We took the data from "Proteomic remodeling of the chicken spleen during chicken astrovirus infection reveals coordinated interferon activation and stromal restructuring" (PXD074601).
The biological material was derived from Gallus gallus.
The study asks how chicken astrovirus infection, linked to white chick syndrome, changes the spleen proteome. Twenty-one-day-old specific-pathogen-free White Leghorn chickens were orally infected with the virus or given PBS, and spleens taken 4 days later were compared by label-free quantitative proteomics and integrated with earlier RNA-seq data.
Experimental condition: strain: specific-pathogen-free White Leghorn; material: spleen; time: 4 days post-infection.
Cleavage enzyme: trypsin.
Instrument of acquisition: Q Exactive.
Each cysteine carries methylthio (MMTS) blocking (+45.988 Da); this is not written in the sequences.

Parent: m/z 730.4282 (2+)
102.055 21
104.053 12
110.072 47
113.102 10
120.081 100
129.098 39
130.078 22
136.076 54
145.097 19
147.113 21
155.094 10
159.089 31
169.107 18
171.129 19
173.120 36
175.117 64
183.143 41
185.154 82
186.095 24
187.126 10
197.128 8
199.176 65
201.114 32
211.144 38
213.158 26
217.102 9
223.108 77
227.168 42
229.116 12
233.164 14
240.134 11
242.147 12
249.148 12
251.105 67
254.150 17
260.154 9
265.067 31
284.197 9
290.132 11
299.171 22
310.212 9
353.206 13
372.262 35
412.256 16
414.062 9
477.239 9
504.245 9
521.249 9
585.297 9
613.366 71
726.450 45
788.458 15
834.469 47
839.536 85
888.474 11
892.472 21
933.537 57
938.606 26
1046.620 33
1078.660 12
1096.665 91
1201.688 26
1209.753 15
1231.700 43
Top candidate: SYIGTVLLPLIDR [near certain, 99%]
Elemental formula: C68H114N16O19; Monoisotopic mass: 1458.8446 Da; Mass error: -1.9 ppm; Share of listed intensity explained: 32%; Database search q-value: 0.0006; Protein match: Cytoplasmic linker associated protein 2 (CLASP2, A0A8V0Z5A1); Protein's organism: Gallus gallus; Neutral mass: 1458.842 Da; Order not shown by the fragments: S1-Y2, G4-T5, P9-D12
Peaks accounted for: y10 at 1096.665, y7 at 839.536, a2 at 223.108, y5 at 613.366, b2 at 251.105, y1 at 175.117, imm Y at 136.076, y6 at 726.450, y8 at 938.606, y11 at 1209.753, y10-H2O at 1078.660, b5-H2O at 504.245